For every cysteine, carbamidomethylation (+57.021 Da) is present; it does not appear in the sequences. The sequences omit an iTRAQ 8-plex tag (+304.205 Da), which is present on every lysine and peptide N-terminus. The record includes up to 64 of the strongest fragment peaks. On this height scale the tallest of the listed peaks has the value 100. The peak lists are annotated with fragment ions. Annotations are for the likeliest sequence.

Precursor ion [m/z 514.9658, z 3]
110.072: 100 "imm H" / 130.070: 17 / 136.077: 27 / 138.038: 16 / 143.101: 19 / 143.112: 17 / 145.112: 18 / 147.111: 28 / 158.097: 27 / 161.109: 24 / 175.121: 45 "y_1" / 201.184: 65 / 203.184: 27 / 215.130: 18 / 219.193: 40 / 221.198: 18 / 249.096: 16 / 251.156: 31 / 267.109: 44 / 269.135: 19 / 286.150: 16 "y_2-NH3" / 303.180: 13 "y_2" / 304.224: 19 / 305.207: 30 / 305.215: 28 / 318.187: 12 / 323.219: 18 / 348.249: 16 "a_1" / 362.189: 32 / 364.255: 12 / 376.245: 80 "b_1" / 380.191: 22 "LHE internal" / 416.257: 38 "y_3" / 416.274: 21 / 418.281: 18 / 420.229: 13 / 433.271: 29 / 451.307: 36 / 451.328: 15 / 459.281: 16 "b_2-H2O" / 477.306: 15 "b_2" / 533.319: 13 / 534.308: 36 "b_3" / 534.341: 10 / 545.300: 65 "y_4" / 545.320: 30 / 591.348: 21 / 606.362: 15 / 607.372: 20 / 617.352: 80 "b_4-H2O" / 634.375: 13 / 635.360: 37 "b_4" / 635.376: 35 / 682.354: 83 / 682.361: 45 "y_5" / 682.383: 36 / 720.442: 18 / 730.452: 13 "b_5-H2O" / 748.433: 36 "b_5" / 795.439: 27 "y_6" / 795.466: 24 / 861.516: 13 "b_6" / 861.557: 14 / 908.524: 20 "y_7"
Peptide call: ATGTLLHELQR 99%
PTMs: only the fixed ones; Elemental formula: C60[13C]7H115N20[15N]O20; Calculated mass: 1541.8832 Da; Error: -5.0 ppm; Matched intensity: 40%; Protein match: Uncharacterized protein (Ahy_A01g004804, A0A445EXA4); Residues: 475-485; Taxon: Arachis hypogaea; Observed mass: 1541.876 Da

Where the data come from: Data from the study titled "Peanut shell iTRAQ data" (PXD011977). The sample comes from Arachis hypogaea. Experimental condition: run type: fraction series; material: shell; extract: high-pH reversed-phase peptide fraction; itraq channels: mixed treatment conditions. Digestion was done with trypsin. MS used: TripleTOF 5600.